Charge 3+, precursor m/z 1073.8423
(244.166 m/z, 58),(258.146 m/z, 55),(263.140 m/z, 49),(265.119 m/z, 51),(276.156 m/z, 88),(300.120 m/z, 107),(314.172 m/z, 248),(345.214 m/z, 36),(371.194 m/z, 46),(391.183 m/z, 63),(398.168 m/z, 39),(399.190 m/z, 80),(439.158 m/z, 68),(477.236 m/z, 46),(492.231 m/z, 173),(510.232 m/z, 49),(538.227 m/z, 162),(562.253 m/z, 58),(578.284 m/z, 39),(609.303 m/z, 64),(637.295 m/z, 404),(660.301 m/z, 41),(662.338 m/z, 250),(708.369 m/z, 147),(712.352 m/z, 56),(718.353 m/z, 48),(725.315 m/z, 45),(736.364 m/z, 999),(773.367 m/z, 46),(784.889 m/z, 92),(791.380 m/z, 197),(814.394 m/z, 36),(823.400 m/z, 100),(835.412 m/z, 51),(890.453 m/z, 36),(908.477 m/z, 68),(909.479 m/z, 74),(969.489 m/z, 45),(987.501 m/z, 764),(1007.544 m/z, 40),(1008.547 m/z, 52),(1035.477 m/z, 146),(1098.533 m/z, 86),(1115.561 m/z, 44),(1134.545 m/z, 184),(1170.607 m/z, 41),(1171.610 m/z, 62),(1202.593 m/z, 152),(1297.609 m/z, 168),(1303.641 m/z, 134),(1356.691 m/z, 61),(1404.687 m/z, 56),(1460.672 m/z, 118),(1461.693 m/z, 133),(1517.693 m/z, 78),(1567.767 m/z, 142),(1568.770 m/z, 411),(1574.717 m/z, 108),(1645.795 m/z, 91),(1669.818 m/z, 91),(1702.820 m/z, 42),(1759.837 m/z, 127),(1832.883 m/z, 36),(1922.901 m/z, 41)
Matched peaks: y2 +EK (276.156); y3 +D (391.183); y4 +T (492.231); y6 +GL (662.338); y7 +E (791.380); y8 +V (890.453); y9 +P (987.501); y10 +Q (1115.561); y11 +S (1202.593); y12 +T (1303.641); y13 +T (1404.687); y16 +PSG (1645.795); y16(2+) (823.400); y17 +G (1702.820); y18 +G (1759.837); y19 +Y (1922.901); b4 (439.158); b5 +V (538.227); b6 +V (637.295); b7 +V (736.364); b10 +PSD (1035.477); b11 +V (1134.545); b12 +Y (1297.609); b13 +Y (1460.672); b14 +G (1517.693); b15 +G (1574.717); y2-18 (258.146); y7-18 (773.367); y9-18 (969.489); y10-17 (1098.533); y16-18(2+) (814.394); b7-18 (718.353); a5 (510.232); a6 (609.303); a7 (708.369); int. VY (263.140); int. PSD (300.120); int. DVV (314.172); int. VPSD (399.190); int. PSDVY (562.253); int. PSDVYY (725.315)
Rank 1: HGEDVVVPSDVYYGGPSGTTSQPVEGLTDEK
Match confidence: near certain
Formula: C139H211N35O53; Monoisotopic mass: 3218.4891 Da; Mass error: +4.9 ppm; Share of listed intensity explained: 77%; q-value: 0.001; Measured neutral mass: 3218.505 Da; Order not shown by the fragments: H1-D4, P8-D10, P16-G18, G26-L27, E30-K31

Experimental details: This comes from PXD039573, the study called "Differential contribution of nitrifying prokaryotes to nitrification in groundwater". The sample: material: groundwater filter biomass (0.2 µm); setting: karstic carbonate rock aquifer groundwater; extract: phenol-chloroform protein extract, in-gel tryptic digest. Proteolysis was carried out with trypsin. The fragmentation method was HCD, and the measurements were made on Q Exactive HF.